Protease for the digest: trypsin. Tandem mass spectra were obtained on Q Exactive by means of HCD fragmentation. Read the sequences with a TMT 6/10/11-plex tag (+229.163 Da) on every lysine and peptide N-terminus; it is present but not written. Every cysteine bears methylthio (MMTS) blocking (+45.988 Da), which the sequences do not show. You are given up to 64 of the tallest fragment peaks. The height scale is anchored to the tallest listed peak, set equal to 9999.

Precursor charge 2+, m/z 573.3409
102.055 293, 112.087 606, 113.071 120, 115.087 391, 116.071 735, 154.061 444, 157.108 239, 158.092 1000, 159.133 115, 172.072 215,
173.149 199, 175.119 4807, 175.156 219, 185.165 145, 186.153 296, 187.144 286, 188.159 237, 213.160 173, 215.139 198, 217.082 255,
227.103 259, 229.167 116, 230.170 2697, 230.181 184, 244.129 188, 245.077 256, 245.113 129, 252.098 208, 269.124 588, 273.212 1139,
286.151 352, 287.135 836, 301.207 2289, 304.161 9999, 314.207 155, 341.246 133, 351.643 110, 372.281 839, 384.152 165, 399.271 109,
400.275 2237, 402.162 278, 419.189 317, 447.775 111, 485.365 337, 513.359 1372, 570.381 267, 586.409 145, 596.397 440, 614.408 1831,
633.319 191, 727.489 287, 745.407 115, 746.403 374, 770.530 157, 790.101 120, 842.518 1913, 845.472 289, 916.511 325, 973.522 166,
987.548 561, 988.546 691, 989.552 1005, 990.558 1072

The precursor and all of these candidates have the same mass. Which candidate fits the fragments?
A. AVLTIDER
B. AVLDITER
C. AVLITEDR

Option A. Tally of matched b and y ions: 12 for A, 9 for B and 9 for C.

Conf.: very high, 99%
Assigned peaks: y1 175.119 | y2 304.161 | y3 419.189 | y5 633.319 | y6 746.403 | y7 845.472 | b1 301.207 | b2 400.275 | b3 513.359 | b4 614.408 | b5 727.489 | b6 842.518 | y1-H2O 157.108 | y1-NH3 158.092 | y2-H2O 286.151 | y2-NH3 287.135 | y3-NH3 402.162 | b4-H2O 596.397 | a1 273.212 | a2 372.281 | a3 485.365 | a4 586.409 | internal VL-CO 185.165 | internal LT-CO 187.144 | internal VL 213.160 | internal LT 215.139 | internal DE-CO 217.082 | internal DE 245.077 | internal VLT 314.207 | E immonium 102.055 | R-NH3 immonium 112.087 | cleaved tag 230.170